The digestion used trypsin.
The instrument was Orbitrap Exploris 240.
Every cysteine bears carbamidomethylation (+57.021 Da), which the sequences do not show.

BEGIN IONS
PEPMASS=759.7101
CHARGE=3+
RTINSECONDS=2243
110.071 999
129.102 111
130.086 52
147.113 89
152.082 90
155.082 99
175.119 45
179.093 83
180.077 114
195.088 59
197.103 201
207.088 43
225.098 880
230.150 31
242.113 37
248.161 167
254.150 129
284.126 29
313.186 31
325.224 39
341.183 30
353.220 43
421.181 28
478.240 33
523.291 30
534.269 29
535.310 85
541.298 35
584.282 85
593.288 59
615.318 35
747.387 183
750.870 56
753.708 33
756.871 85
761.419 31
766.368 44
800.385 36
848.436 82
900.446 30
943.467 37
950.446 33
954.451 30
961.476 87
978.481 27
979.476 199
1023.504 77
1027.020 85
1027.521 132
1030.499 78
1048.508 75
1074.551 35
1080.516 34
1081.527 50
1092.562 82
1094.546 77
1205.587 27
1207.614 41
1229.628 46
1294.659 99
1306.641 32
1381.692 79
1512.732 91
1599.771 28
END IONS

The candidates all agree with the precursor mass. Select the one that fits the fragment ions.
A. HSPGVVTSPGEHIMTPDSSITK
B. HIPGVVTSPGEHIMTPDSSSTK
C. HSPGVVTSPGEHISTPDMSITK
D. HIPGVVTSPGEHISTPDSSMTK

A

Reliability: 0.99
Matched peaks: Imm-H = 110.071, y1-H2O = 129.102, y1-NH3 = 130.086, y1 = 147.113, internal-PG = 155.082, a2 = 197.103, b2-H2O = 207.088, b2 = 225.098, y2-H2O = 230.150, internal-SPG = 242.113, y2 = 248.161, internal-PGV = 254.150, internal-PGE = 284.126, internal-SPGV = 341.183, internal-PGVV = 353.220, internal-PGEH = 421.181, b5 = 478.240, internal-PGEHI = 534.269, y5 = 535.310, internal-PGVVTS = 541.298, b12-H2O(2+) = 584.282, b12(2+) = 593.288, y11(2+) = 615.318, y7 = 747.387, prec-H2O(3+) = 753.708, y14(2+) = 756.871, y15(2+) = 800.385, y8 = 848.436, y17(2+) = 900.446, y9-H2O = 961.476, y9 = 979.476, y20(2+) = 1027.020, y20(2+) iso1 = 1027.521, b11-H2O = 1030.499, b11 = 1048.508, y10-H2O = 1074.551, y10 = 1092.562, y11 = 1229.628, y14 = 1512.732, y15 = 1599.771
Probable second peptide in the scan: HSSLAGCQIINYR [z=2] - y1 = 175.119, b9 = 954.451, y8 = 1023.504, y9 = 1094.546, y11 = 1294.659, y12 = 1381.692